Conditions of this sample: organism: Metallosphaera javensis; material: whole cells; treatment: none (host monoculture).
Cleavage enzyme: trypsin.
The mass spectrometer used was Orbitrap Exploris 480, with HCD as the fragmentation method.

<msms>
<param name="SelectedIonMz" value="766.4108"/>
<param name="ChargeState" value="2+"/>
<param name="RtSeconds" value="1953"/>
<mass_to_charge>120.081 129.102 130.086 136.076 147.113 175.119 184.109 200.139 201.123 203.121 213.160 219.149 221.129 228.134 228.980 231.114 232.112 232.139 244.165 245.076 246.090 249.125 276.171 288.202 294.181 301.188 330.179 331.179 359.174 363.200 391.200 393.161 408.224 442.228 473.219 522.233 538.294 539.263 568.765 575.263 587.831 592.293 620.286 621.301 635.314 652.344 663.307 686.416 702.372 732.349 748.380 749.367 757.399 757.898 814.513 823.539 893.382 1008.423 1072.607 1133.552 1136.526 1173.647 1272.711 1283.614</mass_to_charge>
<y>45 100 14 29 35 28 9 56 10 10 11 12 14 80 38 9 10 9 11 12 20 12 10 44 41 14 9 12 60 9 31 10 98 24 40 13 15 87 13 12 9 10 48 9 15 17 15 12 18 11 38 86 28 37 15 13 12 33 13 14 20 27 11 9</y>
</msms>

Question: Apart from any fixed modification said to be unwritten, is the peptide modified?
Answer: None.

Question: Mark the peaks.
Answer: 175.119 (y(1)), 232.139 (y(2)), 686.416 (y(6)), 814.513 (y(7)), 1072.607 (y(9)), 1173.647 (y(10)), 1272.711 (y(11)), 702.372 (y(12)++), 359.174 (b(3)), 232.112 (a(2)), 331.179 (a(3)), 757.399 (parent-H2O++), 757.898 (parent-NH3++)

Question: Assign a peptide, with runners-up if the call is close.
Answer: QMVTEEKEVIIGR (99%)

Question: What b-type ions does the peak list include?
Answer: b3.

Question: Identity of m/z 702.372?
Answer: The signal at m/z 702.372 is annotated y(12)++: the last 12 residues (MVTEEKEVIIGR), charge 2+.

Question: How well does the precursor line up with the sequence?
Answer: Calculated m/z 766.4111 implies an error of -0.3 ppm.